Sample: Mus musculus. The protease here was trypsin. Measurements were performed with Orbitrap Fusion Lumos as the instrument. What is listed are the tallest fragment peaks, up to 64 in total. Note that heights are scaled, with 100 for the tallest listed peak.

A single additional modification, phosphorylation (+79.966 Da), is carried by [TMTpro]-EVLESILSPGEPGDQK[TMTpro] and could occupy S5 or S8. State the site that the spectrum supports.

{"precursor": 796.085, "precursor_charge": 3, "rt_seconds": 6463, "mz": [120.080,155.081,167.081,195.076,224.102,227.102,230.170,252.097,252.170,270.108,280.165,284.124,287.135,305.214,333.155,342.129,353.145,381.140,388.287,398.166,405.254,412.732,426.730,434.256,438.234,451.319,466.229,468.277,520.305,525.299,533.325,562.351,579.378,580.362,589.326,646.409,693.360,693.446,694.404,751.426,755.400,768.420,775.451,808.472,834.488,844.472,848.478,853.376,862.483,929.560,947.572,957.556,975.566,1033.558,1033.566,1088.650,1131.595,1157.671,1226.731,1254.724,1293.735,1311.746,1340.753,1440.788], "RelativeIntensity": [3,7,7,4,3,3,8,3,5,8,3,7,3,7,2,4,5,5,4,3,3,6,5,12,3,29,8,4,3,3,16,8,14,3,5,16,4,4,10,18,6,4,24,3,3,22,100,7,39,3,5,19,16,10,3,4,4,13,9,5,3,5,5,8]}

Putting the modification on S8 matches b5 at 862.483, b6 at 975.566 and b7 at 1088.650; putting it on S5 does not. Modified at S8: [TMTpro]-EVLESILS[Phospho]PGEPGDQK[TMTpro].

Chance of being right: 99%
Labelled peaks: y1 at 451.319, y2 at 579.378, y3 at 694.404, y4 at 751.426, y5 at 848.478, y8 at 1131.595, b1 at 434.256, b2 at 533.325, b3 at 646.409, b4 at 775.451, b5 at 862.483, b6 at 975.566, b7 at 1088.650, y2-NH3 at 562.351, b5-H2O at 844.472, b6-H2O at 957.556, b8-H3PO4 at 1157.671, b9-H3PO4 at 1254.724, b10-H3PO4 at 1311.746, b11-H3PO4 at 1440.788, a5 at 834.488, a6 at 947.572, PG internal at 155.081, EP internal at 227.102, PGD internal at 270.108, PGE internal at 284.124, PGDQ internal at 398.166, intact tag at 305.214